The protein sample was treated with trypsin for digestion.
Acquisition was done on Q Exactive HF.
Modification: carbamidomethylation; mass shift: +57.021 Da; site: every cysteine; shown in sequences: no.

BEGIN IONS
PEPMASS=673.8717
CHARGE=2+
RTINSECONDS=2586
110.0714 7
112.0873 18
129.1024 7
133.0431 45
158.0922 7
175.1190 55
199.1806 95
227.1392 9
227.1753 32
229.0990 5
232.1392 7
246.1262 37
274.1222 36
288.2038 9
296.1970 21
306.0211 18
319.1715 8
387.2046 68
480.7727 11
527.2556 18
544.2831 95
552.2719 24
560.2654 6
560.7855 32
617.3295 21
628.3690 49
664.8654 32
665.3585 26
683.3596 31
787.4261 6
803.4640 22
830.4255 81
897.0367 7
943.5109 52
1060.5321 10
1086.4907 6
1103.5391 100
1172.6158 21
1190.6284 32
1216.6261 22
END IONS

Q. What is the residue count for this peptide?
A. It contains 11 residues.

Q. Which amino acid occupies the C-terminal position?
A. R, arginine.

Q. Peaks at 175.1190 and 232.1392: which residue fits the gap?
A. A residue mass of 57.0215, that of glycine (G), matches the observed gap of 57.0202.

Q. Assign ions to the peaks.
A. y1 (175.1190), y2 (232.1392), y3 (319.1715), y5 (544.2831), y8++ (480.7727), y9++ (560.7855), y10++ (617.3295), b2 (227.1753), b3 (387.2046), b6 (803.4640), b10 (1172.6158), y1-NH3 (158.0922), y5-NH3 (527.2556), y6-NH3 (683.3596), y7-NH3 (830.4255), y8-NH3 (943.5109), y9-NH3 (1103.5391), y9-NH3++ (552.2719), y10-NH3 (1216.6261), a2 (199.1806), p-H2O++ (664.8654), p-NH3++ (665.3585), LC-CO internal (246.1262), LC internal (274.1222), immonium R-NH3 (112.0873), immonium C(cam) (133.0431)

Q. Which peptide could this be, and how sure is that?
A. ILCLFRPQSGR
Assignment confidence: 99%

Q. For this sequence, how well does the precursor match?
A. Error 0.0 ppm vs. calculated m/z 673.8717.